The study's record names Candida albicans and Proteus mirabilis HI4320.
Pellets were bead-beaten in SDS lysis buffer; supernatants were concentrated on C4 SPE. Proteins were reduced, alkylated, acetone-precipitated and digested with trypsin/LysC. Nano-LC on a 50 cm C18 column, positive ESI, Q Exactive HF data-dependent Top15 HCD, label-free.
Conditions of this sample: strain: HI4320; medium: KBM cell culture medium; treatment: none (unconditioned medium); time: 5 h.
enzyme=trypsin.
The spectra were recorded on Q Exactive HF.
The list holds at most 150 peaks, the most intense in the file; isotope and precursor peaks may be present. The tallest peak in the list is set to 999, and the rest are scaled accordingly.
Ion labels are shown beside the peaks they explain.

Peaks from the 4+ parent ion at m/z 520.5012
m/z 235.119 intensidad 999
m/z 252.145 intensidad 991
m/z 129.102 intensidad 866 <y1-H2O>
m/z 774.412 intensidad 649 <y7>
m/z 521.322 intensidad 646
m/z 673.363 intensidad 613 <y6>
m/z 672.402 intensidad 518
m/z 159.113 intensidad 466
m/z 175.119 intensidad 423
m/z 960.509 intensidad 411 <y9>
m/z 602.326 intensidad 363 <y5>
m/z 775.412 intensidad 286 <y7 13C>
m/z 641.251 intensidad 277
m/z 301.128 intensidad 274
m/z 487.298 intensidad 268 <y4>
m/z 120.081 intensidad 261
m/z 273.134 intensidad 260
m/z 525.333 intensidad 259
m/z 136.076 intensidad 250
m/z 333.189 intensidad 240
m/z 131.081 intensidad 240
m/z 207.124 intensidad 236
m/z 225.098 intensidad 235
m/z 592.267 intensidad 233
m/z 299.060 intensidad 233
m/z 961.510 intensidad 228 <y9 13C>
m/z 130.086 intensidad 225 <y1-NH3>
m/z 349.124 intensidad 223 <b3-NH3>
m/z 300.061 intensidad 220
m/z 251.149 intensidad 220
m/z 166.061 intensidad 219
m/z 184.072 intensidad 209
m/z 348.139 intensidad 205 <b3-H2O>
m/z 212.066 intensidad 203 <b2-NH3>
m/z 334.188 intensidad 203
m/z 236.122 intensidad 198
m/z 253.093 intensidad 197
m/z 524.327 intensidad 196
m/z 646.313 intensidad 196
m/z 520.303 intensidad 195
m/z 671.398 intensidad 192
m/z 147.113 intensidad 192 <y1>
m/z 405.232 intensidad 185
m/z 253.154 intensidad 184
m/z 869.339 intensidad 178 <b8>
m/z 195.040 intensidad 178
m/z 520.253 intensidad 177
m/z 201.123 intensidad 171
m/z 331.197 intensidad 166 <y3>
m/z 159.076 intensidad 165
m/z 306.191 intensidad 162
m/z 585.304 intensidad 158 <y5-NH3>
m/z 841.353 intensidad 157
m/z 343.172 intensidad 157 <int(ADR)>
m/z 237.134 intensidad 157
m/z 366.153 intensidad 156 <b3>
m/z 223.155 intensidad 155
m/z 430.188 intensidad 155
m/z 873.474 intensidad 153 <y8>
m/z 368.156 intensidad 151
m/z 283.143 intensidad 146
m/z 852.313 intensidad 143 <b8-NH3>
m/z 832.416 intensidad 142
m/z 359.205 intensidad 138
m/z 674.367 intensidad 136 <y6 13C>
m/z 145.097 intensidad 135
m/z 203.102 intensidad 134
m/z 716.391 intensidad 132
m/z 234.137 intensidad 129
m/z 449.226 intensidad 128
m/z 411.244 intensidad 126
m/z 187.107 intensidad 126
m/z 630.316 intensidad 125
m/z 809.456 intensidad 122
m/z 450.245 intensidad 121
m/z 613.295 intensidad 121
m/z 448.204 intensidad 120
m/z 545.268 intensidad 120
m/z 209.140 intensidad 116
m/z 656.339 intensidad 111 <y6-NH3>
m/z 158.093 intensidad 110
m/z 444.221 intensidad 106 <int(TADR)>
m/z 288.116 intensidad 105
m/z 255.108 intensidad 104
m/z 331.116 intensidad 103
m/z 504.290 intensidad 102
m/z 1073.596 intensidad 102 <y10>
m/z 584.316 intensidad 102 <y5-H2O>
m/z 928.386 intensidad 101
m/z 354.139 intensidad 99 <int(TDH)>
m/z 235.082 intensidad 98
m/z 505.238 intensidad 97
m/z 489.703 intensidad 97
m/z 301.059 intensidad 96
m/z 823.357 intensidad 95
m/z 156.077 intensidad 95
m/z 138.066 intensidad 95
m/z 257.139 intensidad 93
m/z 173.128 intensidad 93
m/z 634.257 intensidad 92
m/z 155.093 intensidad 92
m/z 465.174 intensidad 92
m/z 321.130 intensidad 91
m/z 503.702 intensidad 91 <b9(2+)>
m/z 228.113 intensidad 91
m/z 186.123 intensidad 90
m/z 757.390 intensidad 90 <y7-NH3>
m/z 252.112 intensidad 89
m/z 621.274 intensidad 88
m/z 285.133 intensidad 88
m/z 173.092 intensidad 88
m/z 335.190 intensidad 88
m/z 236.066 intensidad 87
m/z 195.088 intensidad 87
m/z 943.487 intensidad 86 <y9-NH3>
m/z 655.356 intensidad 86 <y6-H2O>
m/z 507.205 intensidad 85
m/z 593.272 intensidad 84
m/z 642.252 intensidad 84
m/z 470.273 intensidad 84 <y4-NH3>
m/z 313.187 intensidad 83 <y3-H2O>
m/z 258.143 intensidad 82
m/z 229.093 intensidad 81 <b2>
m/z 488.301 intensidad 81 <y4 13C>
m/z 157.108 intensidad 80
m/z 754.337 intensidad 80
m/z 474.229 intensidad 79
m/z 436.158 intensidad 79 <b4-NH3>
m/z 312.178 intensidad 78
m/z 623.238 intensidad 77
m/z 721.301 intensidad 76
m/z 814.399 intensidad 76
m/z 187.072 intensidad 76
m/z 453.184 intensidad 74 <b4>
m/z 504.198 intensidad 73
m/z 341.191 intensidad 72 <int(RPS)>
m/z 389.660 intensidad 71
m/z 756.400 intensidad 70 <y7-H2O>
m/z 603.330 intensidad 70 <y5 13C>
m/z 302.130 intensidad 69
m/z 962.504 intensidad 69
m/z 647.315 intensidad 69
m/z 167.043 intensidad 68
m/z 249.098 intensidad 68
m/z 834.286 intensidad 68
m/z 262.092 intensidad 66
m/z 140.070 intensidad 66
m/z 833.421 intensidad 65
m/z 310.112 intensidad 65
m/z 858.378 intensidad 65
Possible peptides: {"NNHSAETDHLSVTADRPSK": "99%"}
Calculated mass: 2077.9777 Da
Intensity explained: 30%
Backbone bonds with an ion: 13 of 18
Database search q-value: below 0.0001
Protein: Colicin (PMIP30, B1VJ71)
Residues: 4-22
Taxon: Proteus mirabilis
Order taken from the database: A5-D8, P17-S18
Likely co-fragmented peptide: TEHFIVHR/2 at m/z 519.78, with y1 175.119, y2 312.178, b3 368.156, y3 411.244, y4 524.327, y5 671.398